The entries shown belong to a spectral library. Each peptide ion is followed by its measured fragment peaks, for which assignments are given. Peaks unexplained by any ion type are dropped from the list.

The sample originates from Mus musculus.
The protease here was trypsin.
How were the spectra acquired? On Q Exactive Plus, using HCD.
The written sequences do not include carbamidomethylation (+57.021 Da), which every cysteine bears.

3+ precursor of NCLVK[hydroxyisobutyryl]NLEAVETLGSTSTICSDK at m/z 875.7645
102.055 Th / 16 <immonium E>
129.102 Th / 18 <y1-H2O>
147.114 Th / 16 <y1>
247.087 Th / 19 <a2>
275.081 Th / 77 <b2>
349.172 Th / 31 <y3>
363.096 Th / 18 <int(CSD)>
388.165 Th / 80 <b3>
464.753 Th / 24 <b7++>
487.235 Th / 44 <b4>
509.206 Th / 65 <y4>
529.272 Th / 25 <b8++>
555.791 Th / 17 <b9-H2O++>
564.784 Th / 19 <b9++>
571.312 Th / 16 <int(K[hydroxyisobutyryl]NLE)>
622.283 Th / 22 <y5>
701.357 Th / 22 <b5>
723.329 Th / 15 <y6>
810.368 Th / 17 <y7>
815.411 Th / 33 <b6>
911.423 Th / 30 <y8>
928.500 Th / 17 <b7>
929.507 Th / 18 <b7 isotope>
998.447 Th / 31 <y9>
1040.499 Th / 16 <b8-NH3>
1055.466 Th / 93 <y10>
1056.470 Th / 100 <y10 isotope>
1128.569 Th / 17 <b9>
Posterior probability: 90%

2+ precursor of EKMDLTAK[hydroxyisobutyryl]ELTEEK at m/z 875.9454
102.055 Th / 5 <a1>
104.053 Th / 4 <immonium M>
129.103 Th / 100 <y1-H2O>
130.086 Th / 8 <y1-NH3>
147.113 Th / 13 <y1>
187.144 Th / 17 <int(LT-CO)>
213.088 Th / 3 <int(TE-H2O)>
215.140 Th / 3 <int(LT)>
231.099 Th / 4 <int(TE)>
240.135 Th / 67 <b2-H2O>
241.117 Th / 3 <b2-NH3>
243.135 Th / 3 <int(EL)>
247.075 Th / 5 <int(MD)>
258.145 Th / 32 <b2>
276.156 Th / 16 <y2>
286.178 Th / 7 <int(AK[hydroxyisobutyryl])>
326.170 Th / 6 <int(K[hydroxyisobutyryl]E-H2O)>
344.181 Th / 9 <int(K[hydroxyisobutyryl]E)>
371.177 Th / 11 <b3-H2O>
375.172 Th / 3 <int(KMD)>
389.187 Th / 24 <b3>
401.205 Th / 3 <int(DLTA)>
405.197 Th / 11 <y3>
415.221 Th / 8 <int(AK[hydroxyisobutyryl]E)>
457.268 Th / 7 <int(K[hydroxyisobutyryl]EL)>
461.205 Th / 3 <int(MDLT)>
473.225 Th / 3 <int(ELTE)>
486.202 Th / 15 <b4-H2O>
488.256 Th / 3 <int(KMDL)>
504.213 Th / 10 <b4>
506.247 Th / 25 <y4>
516.267 Th / 10 <int(TAK[hydroxyisobutyryl]E)>
528.304 Th / 3 <int(AK[hydroxyisobutyryl]EL)>
558.315 Th / 4 <int(K[hydroxyisobutyryl]ELT)>
589.305 Th / 5 <a5>
599.293 Th / 6 <b5-H2O>
617.303 Th / 6 <b5>
619.335 Th / 21 <y5>
700.334 Th / 4 <b6-H2O>
730.371 Th / 9 <y6-H2O>
748.373 Th / 17 <y6>
771.381 Th / 4 <b7-H2O>
789.391 Th / 3 <b7>
811.437 Th / 5 <y13++>
866.944 Th / 4 <prec-H2O++>
962.508 Th / 18 <y7>
985.501 Th / 3 <b8-H2O>
1003.527 Th / 3 <b8>
1015.530 Th / 4 <y8-H2O>
1033.546 Th / 21 <y8>
1114.532 Th / 3 <b9-H2O>
1116.592 Th / 5 <y9-H2O>
1134.594 Th / 38 <y9>
1229.681 Th / 4 <y10-H2O>
1247.663 Th / 10 <y10>
1344.710 Th / 3 <y11-H2O>
1362.702 Th / 20 <y11>
1475.749 Th / 4 <b12>
1493.747 Th / 15 <y12>
Posterior probability: 90%